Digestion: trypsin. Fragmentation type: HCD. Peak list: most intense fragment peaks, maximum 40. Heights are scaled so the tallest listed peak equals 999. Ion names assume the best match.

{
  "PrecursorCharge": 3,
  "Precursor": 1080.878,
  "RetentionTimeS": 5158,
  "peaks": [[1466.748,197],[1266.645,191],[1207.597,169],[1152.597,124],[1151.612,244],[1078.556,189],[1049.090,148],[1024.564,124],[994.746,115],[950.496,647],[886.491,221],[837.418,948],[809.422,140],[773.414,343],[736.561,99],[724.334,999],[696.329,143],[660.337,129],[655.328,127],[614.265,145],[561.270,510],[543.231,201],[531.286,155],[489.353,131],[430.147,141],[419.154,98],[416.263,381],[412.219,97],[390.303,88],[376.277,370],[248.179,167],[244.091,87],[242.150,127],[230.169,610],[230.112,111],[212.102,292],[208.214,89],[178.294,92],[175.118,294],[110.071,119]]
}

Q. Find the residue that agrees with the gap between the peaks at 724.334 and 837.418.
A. Observed difference: 113.084. Matching residue: leucine or isoleucine (L/I). Residue mass: 113.084.

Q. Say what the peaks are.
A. 175.118 (y1) | 416.263 (y3) | 531.286 (y4) | 660.337 (y5) | 773.414 (y6) | 886.491 (y7) | 1151.612 (y9) | 1266.645 (y10) | 1466.748 (y12) | 561.270 (b3) | 724.334 (b4) | 837.418 (b5) | 950.496 (b6) | 1078.556 (b7) | 1207.597 (b8) | 809.422 (a5) | 212.102 (internal PN) | 242.150 (internal LQ) | 244.091 (internal EN) | 412.219 (internal PNLS) | 110.071 (imm. H) | 230.169 (tag ion)

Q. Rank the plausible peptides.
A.
1. (tmt)-DSEYLLQENEPNLSLDQHLLEDLQR | very strong, 99%

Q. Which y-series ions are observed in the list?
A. y1, y3, y4, y5, y6, y7, y9, y10 and y12.

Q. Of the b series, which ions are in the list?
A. b3, b4, b5, b6, b7 and b8.

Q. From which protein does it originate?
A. ATP-dependent DNA/RNA helicase DHX36 (Dhx36, Q8VHK9, Mus musculus), residues 159 to 183.

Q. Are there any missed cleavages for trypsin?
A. It has none.